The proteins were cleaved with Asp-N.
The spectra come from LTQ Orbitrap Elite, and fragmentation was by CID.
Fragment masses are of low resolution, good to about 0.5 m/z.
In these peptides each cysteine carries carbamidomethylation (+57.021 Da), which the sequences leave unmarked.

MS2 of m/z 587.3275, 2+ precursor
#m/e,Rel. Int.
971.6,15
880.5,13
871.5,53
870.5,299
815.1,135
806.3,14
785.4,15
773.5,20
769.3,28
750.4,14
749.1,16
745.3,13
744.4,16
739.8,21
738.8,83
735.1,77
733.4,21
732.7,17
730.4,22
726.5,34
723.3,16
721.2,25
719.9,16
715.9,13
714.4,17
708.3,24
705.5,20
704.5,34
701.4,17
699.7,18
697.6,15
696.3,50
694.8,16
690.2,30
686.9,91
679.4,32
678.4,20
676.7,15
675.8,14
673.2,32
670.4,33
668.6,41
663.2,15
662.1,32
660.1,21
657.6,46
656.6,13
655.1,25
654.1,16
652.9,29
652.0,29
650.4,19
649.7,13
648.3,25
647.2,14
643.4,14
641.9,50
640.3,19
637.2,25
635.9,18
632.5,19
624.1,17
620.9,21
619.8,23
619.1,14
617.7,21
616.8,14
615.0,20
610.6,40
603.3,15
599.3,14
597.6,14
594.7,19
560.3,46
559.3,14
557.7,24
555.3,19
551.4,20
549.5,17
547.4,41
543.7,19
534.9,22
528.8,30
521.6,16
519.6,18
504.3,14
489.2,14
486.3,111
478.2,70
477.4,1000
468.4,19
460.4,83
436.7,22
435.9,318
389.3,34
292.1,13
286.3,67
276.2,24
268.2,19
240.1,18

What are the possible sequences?
DSTPSILALTR
ID confidence: secure

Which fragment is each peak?
286.3: b3-H2O; 389.3: y3; 435.9: y8++; 460.4: y4; 477.4: y9-H2O++; 486.3: y9++; 668.6: y6-H2O; 696.3: b7-H2O; 773.5: y7; 870.5: y8; 871.5: y8 M+1

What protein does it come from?
Probable transketolase (SPBC2G5.05, Q9URM2), residues 521 to 531.